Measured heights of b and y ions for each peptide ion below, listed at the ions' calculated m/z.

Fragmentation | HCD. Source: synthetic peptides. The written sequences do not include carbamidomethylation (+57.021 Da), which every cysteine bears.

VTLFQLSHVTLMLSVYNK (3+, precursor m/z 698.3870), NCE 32
(147.113 62)(y1) (201.123 100)(b2)
(261.156 87)(y2) (314.207 9)(b3)
(424.219 96)(y3) (463.758 8)(b8 2+)
(513.293 7)(b9 2+) (523.287 36)(y4)
(610.320 78)(y5) (652.855 13)(y11 2+)
(696.371 16)(y12 2+) (723.404 56)(y6)
(752.913 15)(y13 2+) (816.943 18)(y14 2+)
(854.444 53)(y7) (890.477 90)(y15 2+)
(926.509 26)(b8) (947.019 73)(y16 2+)
(967.528 24)(y8) (997.543 42)(y17 2+)
(1025.578 7)(b9) (1068.576 64)(y9)
(1126.625 11)(b10) (1167.644 28)(y10)
(1304.703 17)(y11) (1370.750 10)(b12)
(1391.735 31)(y12) (1504.819 11)(y13)

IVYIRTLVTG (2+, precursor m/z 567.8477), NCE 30
(177.087 41)(y2) (213.160 40)(b2)
(276.155 3)(y3) (373.732 3)(b6 2+)
(376.223 5)(b3) (430.274 3)(b7 2+)
(530.332 1)(b9 2+) (645.408 2)(b5)
(646.388 8)(y6) (746.456 16)(b6)
(759.472 12)(y7) (859.540 17)(b7)
(922.536 100)(y8) (958.608 30)(b8)
(1021.604 12)(y9)

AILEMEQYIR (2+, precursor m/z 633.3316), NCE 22
(175.119 21)(y1) (185.128 72)(b2)
(288.203 12)(y2) (298.213 33)(b3)
(420.208 6)(y6 2+) (427.255 27)(b4)
(451.266 16)(y3) (484.729 3)(y7 2+)
(541.271 100)(y8 2+) (558.296 8)(b5)
(579.325 19)(y4) (597.813 6)(y9 2+)
(687.338 5)(b6) (708.367 39)(y5)
(815.397 4)(b7) (839.408 70)(y6)
(968.451 68)(y7) (978.460 6)(b8)
(1081.535 73)(y8) (1091.544 5)(b9)

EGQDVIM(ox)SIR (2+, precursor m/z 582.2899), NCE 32
(175.119 17)(y1) (187.071 2)(b2)
(288.203 6)(y2) (315.130 6)(b3)
(318.181 5)(y5 2+) (367.715 1)(y6 2+)
(375.235 37)(y3) (430.157 7)(b4)
(489.258 2)(y8 2+) (522.270 62)(y4)
(529.225 3)(b5) (635.354 100)(y5)
(734.423 26)(y6) (849.450 39)(y7)
(977.508 3)(y8) (1034.530 2)(y9)

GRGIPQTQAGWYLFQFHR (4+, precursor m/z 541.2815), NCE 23
(175.119 5)(y1) (241.148 17)(b5 2+)
(294.156 2)(y4 2+) (305.177 28)(b6 2+)
(312.178 3)(y2) (355.701 23)(b7 2+)
(367.690 6)(y5 2+) (384.235 39)(b4)
(419.730 15)(b8 2+) (424.232 3)(y6 2+)
(442.224 2)(y10 3+) (455.249 17)(b9 2+)
(459.246 9)(y3) (481.288 2)(b5)
(483.759 1)(b10 2+) (484.911 3)(y11 3+)
(505.764 14)(y7 2+) (518.593 11)(y12 3+)
(576.799 2)(b11 2+) (587.305 13)(y4)
(593.630 20)(y14 3+) (598.804 11)(y8 2+)
(609.347 29)(b6) (627.314 55)(y9 2+)
(658.331 2)(b12 2+) (662.833 100)(y10 2+)
(663.336 63)(b17 3+) (702.366 2)(y17 3+)
(710.394 11)(b7) (726.862 41)(y11 2+)
(734.373 16)(y5) (777.386 57)(y12 2+)
(838.453 2)(b8) (841.415 2)(y13 2+)
(847.457 7)(y6) (1010.521 6)(y7)

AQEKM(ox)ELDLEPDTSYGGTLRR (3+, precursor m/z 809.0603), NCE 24
(505.773 67)(y9 2+) (611.812 100)(y11 2+)
(732.876 100)(y13 2+) (911.453 67)(y16 2+)
(984.970 100)(y17 2+)

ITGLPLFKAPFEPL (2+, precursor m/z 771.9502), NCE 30
(132.102 3)(y1) (215.139 21)(b2)
(229.155 100)(y2) (272.160 41)(b3)
(385.245 11)(b4) (482.297 3)(b5)
(579.832 9)(y10 2+) (595.381 2)(b6)
(602.318 12)(y5) (673.356 9)(y6)
(742.450 3)(b7) (801.451 8)(y7)
(870.545 2)(b8) (941.582 8)(b9)
(948.519 7)(y8) (1061.603 2)(y9)
(1158.656 47)(y10) (1185.703 2)(b11)
(1314.746 10)(b12) (1328.761 2)(y12)

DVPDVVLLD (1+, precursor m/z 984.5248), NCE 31
(215.103 3)(b2) (247.129 6)(y2)
(312.155 100)(b3) (427.182 17)(b4)
(526.251 47)(b5) (625.319 27)(b6)
(738.403 9)(b7) (770.429 4)(y7)

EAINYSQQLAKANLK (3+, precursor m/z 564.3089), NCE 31
(147.113 18)(y1) (201.087 31)(b2)
(260.197 7)(y2) (314.171 3)(b3)
(322.708 2)(y6 2+) (374.240 7)(y3)
(379.250 3)(y7 2+) (443.279 6)(y8 2+)
(445.277 16)(y4) (507.309 11)(y9 2+)
(550.825 81)(y10 2+) (573.372 13)(y5)
(632.356 78)(y11 2+) (644.409 24)(y6)
(689.378 100)(y12 2+) (716.365 3)(b13 2+)
(745.920 27)(y13 2+) (757.493 20)(y7)
(781.438 3)(y14 2+) (885.552 16)(y8)
(1013.610 7)(y9) (1100.642 14)(y10)
(1118.548 3)(b10) (1263.706 1)(y11)

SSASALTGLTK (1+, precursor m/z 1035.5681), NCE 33
(147.113 10)(y1) (175.071 2)(b2)
(246.108 8)(b3) (248.160 36)(y2)
(333.140 12)(b4) (361.245 17)(y3)
(404.178 36)(b5) (418.266 91)(y4)
(517.262 27)(b6) (519.314 100)(y5)
(618.309 14)(b7) (632.398 48)(y6)
(675.331 31)(b8) (703.435 23)(y7)
(788.415 18)(b9) (790.467 19)(y8)
(861.504 13)(y9) (889.463 7)(b10)
(948.536 4)(y10)

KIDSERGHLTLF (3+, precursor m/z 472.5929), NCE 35
(166.086 100)(y1) (242.186 5)(b2)
(279.170 25)(y2) (357.213 5)(b3)
(365.198 5)(b6 2+) (462.238 76)(b8 2+)
(518.780 41)(b9 2+) (530.283 2)(y9 2+)
(569.304 33)(b10 2+) (625.846 4)(b11 2+)
(786.410 2)(b7) (923.469 6)(b8)

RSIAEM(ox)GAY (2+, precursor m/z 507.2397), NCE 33
(182.081 100)(y1) (214.634 1)(b4 2+)
(244.140 3)(b2) (253.118 11)(y2)
(279.156 5)(b5 2+) (310.140 2)(y3)
(352.673 76)(b6 2+) (357.224 23)(b3)
(381.184 19)(b7 2+) (416.703 2)(b8 2+)
(428.262 39)(b4) (557.304 64)(b5)
(704.340 13)(b6) (761.361 98)(b7)
(832.398 42)(b8)

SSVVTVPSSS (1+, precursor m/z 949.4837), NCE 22
(373.208 9)(b4) (377.167 100)(y4)
(474.256 24)(b5) (476.235 13)(y5)
(573.324 91)(b6) (577.283 11)(y6)
(676.351 4)(y7) (844.441 4)(b9)